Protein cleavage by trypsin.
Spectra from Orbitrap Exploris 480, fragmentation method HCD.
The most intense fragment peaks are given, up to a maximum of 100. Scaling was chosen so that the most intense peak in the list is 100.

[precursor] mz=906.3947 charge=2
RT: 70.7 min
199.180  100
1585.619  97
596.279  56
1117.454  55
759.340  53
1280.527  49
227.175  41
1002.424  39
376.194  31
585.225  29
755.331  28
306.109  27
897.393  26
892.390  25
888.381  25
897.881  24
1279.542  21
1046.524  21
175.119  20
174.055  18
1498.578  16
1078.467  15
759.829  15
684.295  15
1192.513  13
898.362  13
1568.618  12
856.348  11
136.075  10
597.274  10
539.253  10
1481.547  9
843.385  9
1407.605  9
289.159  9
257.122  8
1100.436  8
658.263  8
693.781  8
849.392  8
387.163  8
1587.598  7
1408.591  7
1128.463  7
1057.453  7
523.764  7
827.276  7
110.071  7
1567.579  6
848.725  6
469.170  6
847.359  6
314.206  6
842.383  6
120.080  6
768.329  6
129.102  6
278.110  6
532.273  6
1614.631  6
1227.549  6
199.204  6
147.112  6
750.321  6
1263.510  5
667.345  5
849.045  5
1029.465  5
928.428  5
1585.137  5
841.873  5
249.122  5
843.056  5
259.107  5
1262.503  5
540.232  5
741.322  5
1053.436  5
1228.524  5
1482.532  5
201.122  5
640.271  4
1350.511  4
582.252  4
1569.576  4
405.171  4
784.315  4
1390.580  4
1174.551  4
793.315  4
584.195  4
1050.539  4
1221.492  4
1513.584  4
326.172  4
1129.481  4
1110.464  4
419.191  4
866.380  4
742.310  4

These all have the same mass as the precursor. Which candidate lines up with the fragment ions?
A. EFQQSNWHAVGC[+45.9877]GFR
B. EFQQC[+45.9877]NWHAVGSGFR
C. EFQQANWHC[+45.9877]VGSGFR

A.

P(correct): 0.99
What each peak is: 110.071: immonium H; 120.080: immonium F; 175.119: y1; 249.122: a2; 259.107: b2-H2O; 387.163: b3-H2O; 405.171: b3; 585.225: y5; 640.271: y11++; 684.295: y6; 755.331: y7; 768.329: y13++; 841.873: y14++; 892.390: y8; 897.881: parent-NH3++; 1057.453: b8; 1078.467: y9; 1110.464: b9-H2O; 1192.513: y10; 1227.549: b10; 1279.542: y11; 1390.580: y12-NH3; 1407.605: y12